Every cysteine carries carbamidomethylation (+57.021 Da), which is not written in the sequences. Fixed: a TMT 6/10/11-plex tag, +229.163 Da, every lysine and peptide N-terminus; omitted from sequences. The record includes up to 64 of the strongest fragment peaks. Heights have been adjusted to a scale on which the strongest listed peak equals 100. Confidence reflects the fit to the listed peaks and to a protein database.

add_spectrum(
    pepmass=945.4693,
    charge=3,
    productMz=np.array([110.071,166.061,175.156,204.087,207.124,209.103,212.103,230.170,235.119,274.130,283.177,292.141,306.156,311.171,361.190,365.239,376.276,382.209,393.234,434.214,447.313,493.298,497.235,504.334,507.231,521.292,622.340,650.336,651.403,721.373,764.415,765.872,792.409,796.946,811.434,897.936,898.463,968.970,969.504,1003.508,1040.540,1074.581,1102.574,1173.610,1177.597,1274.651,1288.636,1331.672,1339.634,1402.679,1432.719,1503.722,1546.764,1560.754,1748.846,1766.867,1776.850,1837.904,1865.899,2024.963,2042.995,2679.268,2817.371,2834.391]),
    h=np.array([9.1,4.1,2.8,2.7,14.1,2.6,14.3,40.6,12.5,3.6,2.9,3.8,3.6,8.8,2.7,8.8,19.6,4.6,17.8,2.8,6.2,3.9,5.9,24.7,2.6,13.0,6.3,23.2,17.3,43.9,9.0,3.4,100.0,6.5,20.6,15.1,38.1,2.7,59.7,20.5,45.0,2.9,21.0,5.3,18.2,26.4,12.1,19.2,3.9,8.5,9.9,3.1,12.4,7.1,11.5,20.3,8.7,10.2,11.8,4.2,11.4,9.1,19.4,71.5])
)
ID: YQEAAPNVAN(+0.98)NTGPHAASCFGAK
Certainty: 98%
Close rivals: none in contention
PTMs: deamidation on N10; Formula: C117[13C]8H190N32[15N]2O39S; Error: +0.1 ppm; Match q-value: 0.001; Protein match: Catenin delta-1 (CTNND1, O60716); Residues: 600-622; Protein's organism: Homo sapiens; Observed mass: 2833.386 Da; Order taken from the database: P6-N7
Fragment annotation: y1 +K = 376.276, y2 +A = 447.313, y3 +G = 504.334, y4 +F = 651.403, y5 +C = 811.434, y6 +S = 898.463, y7 +A = 969.504, y8 +A = 1040.540, y9 +H = 1177.597, y10 +P = 1274.651, y11 +G = 1331.672, y12 +T = 1432.719, y13 +N = 1546.764, y18 = 2042.995, b1 +Y = 393.234, b2 +Q = 521.292, b3 +E = 650.336, b4 +A = 721.373, b5 +A = 792.409, b7 +PN = 1003.508, b8 +V = 1102.574, b9 +A = 1173.610, b10 +N(+0.98) = 1288.636, b11 +N = 1402.679, b12 +T = 1503.722, b13 +G = 1560.754, b15++ +PH = 897.936, b16 +A = 1865.899, b17++ +A = 968.970, b15-H2O = 1776.850, a1 = 365.239, a2 = 493.298, a3 = 622.340, a5 = 764.415, a8 = 1074.581, a16 = 1837.904, p = 2834.391, internal PH-CO = 207.124, internal HA = 209.103, internal PN = 212.103, internal PH = 235.119, internal GPH = 292.141, internal PHA = 306.156, internal PNV = 311.171, internal APNV = 382.209, internal PNVAN(+0.98) = 497.235, immonium H = 110.071, whole tag = 230.170

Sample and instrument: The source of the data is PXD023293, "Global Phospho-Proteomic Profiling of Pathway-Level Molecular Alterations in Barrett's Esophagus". The origin of the sample is Homo sapiens. The digest was prepared with trypsin. Analysis was carried out on Q Exactive HF-X. Note that fragments of known charge are reported as if singly charged.